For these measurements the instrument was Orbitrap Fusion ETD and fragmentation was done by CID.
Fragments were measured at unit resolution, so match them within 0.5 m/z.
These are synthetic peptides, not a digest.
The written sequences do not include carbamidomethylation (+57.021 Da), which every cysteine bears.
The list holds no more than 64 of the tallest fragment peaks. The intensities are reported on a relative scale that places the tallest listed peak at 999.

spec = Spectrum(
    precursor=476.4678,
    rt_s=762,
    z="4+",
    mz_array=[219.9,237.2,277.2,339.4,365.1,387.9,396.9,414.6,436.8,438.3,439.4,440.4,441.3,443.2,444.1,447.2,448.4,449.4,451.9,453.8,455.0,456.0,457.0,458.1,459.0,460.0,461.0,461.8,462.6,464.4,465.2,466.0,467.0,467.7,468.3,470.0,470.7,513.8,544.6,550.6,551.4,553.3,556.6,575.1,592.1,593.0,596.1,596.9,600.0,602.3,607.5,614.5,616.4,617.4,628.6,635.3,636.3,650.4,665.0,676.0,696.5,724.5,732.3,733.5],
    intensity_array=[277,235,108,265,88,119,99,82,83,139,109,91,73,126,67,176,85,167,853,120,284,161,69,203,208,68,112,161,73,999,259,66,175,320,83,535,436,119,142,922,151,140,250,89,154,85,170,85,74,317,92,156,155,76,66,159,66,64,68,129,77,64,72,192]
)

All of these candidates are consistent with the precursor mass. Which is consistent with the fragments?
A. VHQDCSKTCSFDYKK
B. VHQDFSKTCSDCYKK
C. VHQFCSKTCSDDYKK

C, peptide VHQFCSKTCSDDYKK. How many b and y ions does each candidate match? 11 for A, 10 for B and 18 for C.

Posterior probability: 99%
Annotated peaks: 438.3 = y_3; 553.3 = y_4; 616.4 = y_10(2+); 696.5 = y_11(2+); 602.3 = y_14(3+); 237.2 = b_2; 365.1 = b_3; 575.1 = b_9(2+); 676.0 = b_11(2+); 733.5 = b_12(2+); 650.4 = y_5-H2O